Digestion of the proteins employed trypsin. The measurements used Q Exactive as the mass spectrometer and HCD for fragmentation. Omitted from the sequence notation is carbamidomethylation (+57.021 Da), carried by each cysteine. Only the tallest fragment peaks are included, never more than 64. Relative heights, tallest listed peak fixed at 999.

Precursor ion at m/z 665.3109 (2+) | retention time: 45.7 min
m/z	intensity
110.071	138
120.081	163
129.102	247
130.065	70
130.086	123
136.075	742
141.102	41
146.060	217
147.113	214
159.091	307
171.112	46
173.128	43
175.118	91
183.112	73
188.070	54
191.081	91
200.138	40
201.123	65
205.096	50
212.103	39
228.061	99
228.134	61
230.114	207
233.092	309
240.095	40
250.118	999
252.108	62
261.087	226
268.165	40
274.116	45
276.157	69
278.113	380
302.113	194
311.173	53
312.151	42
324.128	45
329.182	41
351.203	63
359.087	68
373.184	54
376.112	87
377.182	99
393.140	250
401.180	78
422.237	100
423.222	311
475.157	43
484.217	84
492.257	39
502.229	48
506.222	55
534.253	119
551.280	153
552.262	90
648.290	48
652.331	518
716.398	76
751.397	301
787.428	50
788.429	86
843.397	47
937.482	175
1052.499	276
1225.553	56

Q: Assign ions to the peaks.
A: a2 250.118 | immonium Y 136.075 | y5 652.331 | b2 278.113 | y3 423.222 | immonium W 159.091 | y6 751.397 | y8 1052.499 | b3 393.140 | y1-H2O 129.102 | b2-NH3 261.087 | y1 147.113 | int(TQ) 230.114 | int(DW) 302.113 | y7 937.482 | immonium F 120.081 | y4 551.280 | y1-NH3 130.086 | y4-NH3 534.253 | int(TQF) 377.182 | b3-NH3 376.112 | int(DWV) 401.180 | int(VT-H2O) 183.112 | y2 276.157 | int(VT) 201.123 | int(TQFE) 506.222 | int(VTQ-H2O) 311.173 | int(DWVT) 502.229 | int(DW-CO) 274.116 | int(VT-CO) 173.128 | int(VTQ) 329.182 | int(TQ-H2O) 212.103

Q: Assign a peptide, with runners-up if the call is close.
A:
1. NYDWVTQFEK (almost certain)

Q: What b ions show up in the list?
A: b2 and b3.

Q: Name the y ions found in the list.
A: y1, y2, y3, y4, y5, y6, y7 and y8.

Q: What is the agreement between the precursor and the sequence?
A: Computed m/z 665.3091, giving +2.7 ppm error.

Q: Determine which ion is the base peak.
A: For m/z 250.118, the assignment is a2: the first 2 residues (NY), charge 1+, minus CO.